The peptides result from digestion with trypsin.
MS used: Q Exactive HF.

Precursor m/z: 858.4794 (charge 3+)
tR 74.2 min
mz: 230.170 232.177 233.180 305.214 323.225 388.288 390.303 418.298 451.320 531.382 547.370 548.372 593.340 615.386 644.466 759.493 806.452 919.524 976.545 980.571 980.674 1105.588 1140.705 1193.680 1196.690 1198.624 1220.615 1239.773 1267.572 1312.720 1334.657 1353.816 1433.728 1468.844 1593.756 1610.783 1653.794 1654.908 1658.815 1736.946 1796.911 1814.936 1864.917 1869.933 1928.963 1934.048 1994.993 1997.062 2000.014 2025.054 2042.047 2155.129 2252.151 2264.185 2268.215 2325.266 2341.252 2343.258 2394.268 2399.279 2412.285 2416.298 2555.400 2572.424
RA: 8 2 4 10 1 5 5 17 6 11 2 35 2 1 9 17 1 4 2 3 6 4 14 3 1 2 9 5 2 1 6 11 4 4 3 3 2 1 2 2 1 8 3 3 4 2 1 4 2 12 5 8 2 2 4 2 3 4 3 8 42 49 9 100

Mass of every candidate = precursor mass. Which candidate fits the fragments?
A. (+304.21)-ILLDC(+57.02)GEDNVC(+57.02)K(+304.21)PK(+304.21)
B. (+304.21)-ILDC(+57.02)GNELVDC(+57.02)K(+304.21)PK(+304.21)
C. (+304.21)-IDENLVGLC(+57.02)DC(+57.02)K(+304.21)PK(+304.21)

Best fit: A
b and y ions with a match: 20 for A, 9 for B and 7 for C.

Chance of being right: 0.99
Assignments: 305.214 = cleaved tag | 390.303 = a1 | 418.298 = b1 | 451.320 = y1 | 531.382 = b2 | 548.372 = y2 | 644.466 = b3 | 759.493 = b4 | 806.452 = int(NVC(+57.02)K(+304.21)) | 919.524 = b5 | 976.545 = b6 | 980.674 = y3 | 1105.588 = b7 | 1140.705 = y4 | 1220.615 = b8 | 1239.773 = y5 | 1334.657 = b9 | 1353.816 = y6 | 1433.728 = b10 | 1468.844 = y7 | 1593.756 = b11 | 1654.908 = y9 | 1814.936 = y10 | 2025.054 = y12-H2O